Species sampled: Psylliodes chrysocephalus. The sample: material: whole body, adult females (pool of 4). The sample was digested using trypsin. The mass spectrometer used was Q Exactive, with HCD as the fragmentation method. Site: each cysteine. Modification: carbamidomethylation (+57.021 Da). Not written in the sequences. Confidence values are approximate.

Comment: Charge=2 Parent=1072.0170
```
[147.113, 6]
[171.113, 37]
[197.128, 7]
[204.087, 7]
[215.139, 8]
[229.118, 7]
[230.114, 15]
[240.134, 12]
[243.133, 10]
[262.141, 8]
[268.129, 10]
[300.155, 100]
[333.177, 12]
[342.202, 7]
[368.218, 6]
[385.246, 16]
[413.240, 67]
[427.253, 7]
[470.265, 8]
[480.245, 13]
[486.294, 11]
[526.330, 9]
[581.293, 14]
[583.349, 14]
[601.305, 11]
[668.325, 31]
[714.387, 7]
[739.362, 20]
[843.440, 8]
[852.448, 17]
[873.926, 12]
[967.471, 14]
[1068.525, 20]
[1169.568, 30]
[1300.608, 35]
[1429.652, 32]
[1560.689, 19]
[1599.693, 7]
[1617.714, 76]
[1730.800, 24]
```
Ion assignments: y1 +K at 147.113, y2 +D at 262.141, y3 +A at 333.177, y4 +F at 480.245, y5 +T at 581.293, y6 +S at 668.325, y7 +A at 739.362, y8 +L at 852.448, y9 +D at 967.471, y10 +T at 1068.525, y11 +T at 1169.568, y12 +M at 1300.608, y13 +E at 1429.652, y14 +M at 1560.689, y15 +G at 1617.714, y16 +L at 1730.800, b2 +AV at 171.113, b3 +E at 300.155, b4 +I at 413.240, b6 +LG at 583.349, b7 +M at 714.387, y15-H2O at 1599.693, a4 at 385.246, internal EI-CO at 215.139, internal VE at 229.118, internal EI at 243.133, internal VEI at 342.202
Ranked matches: {"AVEILGMEMTTDLASTFADK": "99%"}
Calculated monoisotopic mass: 2142.0225 Da
Precursor mass error: -1.4 ppm
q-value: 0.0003
Protein match: Sterol carrier protein 2 (PSYICH_LOCUS1691, A0A9P0CAQ4)
Residues: 239-258
Taxon: Psylliodes chrysocephalus
Measured neutral mass: 2142.019 Da
Residues the ladder does not order: A1-V2